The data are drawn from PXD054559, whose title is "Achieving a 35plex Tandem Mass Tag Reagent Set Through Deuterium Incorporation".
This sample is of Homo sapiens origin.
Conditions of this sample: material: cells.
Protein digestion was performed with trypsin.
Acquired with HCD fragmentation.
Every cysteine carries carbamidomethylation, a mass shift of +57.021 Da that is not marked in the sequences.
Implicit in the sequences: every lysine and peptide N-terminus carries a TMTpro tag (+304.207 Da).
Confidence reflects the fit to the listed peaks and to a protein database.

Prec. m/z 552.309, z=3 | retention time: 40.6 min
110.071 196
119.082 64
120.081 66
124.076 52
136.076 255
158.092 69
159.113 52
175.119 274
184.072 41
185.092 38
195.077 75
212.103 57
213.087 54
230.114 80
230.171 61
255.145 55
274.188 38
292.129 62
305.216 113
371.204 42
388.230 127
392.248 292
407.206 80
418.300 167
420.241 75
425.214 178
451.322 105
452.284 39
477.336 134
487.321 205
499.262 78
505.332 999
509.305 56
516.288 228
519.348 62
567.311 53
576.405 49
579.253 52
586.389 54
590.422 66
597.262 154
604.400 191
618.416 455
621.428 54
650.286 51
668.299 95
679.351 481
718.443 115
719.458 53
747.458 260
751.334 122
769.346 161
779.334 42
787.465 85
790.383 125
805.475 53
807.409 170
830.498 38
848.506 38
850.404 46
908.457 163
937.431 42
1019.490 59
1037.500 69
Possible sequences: {"SLLETQYQNVR": 0.99}
Chemical formula: C66[13C]7H120N18[15N]2O23
Calculated monoisotopic mass: 1653.9011 Da
Backbone bonds with an ion: 10 of 10
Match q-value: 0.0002
Protein match: N-alpha-acetyltransferase 80 (NAA80, Q93015)
Stretches of unproven order: none
Annotation: 136.08: immonium Y; 158.09: y1-NH3; 175.12: y1; 212.10: internal TQ-H2O; 230.11: internal TQ; 274.19: y2; 292.13: internal QY; 305.22: cleaved tag; 371.20: y3-NH3; 388.23: y3; 392.25: b1; 477.34: a2; 487.32: b2-H2O; 499.26: y4-NH3; 505.33: b2; 516.29: y4; 590.42: a3; 618.42: b3; 679.35: y5; 719.46: a4; 747.46: b4; 790.38: y6-NH3; 807.41: y6; 830.50: b5-H2O; 848.51: b5; 908.46: y7; 1019.49: y8-H2O; 1037.50: y8